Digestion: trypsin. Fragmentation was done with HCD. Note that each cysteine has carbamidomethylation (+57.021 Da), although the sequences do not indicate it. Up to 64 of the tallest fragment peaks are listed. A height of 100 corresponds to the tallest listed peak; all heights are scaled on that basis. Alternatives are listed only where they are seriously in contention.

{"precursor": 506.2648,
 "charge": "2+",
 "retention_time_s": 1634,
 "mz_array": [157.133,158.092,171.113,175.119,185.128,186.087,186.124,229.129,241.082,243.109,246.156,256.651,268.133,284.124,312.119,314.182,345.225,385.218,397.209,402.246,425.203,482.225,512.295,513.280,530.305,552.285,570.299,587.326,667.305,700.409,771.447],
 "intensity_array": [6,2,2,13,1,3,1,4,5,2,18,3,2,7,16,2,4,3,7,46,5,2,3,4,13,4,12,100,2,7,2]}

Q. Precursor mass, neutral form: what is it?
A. The neutral mass is 1010.515 Da, from (m/z − 1.00728) × 2.

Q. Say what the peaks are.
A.
- 175.119: y(1)+
- 246.156: y(2)+
- 345.225: y(3)+
- 402.246: y(4)+
- 530.305: y(5)+
- 587.326: y(6)+
- 700.409: y(7)+
- 771.447: y(8)+
- 241.082: b(2)+
- 312.119: b(3)+
- 425.203: b(4)+
- 482.225: b(5)+
- 667.305: b(7)+
- 158.092: y(1)-NH3+
- 229.129: y(2)-NH3+
- 385.218: y(4)-NH3+
- 513.280: y(5)-NH3+
- 570.299: y(6)-NH3+
- 284.124: a(3)+
- 397.209: a(4)+
- 157.133: int AL-CO
- 171.113: int LG
- 185.128: int AL
- 186.087: int GQ
- 243.109: int GQG

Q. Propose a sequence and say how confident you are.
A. [Gln->pyro-Glu]-QEALGQGVAR [very high, 99%]

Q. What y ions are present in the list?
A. y1, y2, y3, y4, y5, y6, y7 and y8.

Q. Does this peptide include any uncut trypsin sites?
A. No site was missed.

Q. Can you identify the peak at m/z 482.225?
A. Peak m/z 482.225 -> b(5)+: the first 5 residues (QEALG), charge 1+.

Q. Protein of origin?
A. Prickle-like protein 4 (PRICKLE4, Q2TBC4), residues 64 to 73.